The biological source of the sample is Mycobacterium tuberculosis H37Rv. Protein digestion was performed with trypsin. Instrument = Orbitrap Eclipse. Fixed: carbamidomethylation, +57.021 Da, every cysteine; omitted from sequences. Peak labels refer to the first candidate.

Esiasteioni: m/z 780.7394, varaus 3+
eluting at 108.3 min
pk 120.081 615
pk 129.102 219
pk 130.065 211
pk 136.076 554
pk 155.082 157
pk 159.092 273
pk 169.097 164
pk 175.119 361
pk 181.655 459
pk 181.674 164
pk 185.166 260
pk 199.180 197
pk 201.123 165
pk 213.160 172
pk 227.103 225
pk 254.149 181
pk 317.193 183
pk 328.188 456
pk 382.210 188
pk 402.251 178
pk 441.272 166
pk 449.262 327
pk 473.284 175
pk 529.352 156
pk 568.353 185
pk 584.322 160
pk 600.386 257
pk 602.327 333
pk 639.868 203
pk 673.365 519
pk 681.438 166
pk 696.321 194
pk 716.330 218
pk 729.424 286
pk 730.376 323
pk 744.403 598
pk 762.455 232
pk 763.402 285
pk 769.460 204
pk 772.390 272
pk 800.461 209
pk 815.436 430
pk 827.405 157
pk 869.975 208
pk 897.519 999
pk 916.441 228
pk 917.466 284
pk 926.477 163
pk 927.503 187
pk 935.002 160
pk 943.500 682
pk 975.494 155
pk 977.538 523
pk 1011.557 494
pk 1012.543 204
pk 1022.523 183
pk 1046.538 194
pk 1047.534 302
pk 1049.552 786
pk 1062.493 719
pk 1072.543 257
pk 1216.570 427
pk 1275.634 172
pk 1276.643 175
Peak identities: 175.119 -> y1 | 317.193 -> y3 | 529.352 -> y5 | 600.386 -> y6 | 729.424 -> y7 | 800.461 -> y8 | 897.519 -> y9 | 449.262 -> y9 2+ | 1011.557 -> y10 | 639.868 -> y13 2+ | 1062.493 -> b9 | 1216.570 -> b11 | 382.210 -> int. PGIN | 120.081 -> imm. F
Assignment: LPNAQFEFDPGINPAEAVLAAR, 90%
Modified residues: none
Calculated monoisotopic mass: 2339.1910 Da
Precursor mass error: +2.3 ppm
Intensity explained: 29%
Backbone bonds with an ion: 10 of 21
Protein: Probable beta-glucosidase BglS (Gentiobiase) (Cellobiase) (Beta-D-glucoside glucohydrolase) (bglS, O07430)
Species: Mycobacterium tuberculosis
Measured neutral mass: 2339.196 Da
Order not fixed by the main ion series: L1-D9, P10-G11, V18-L19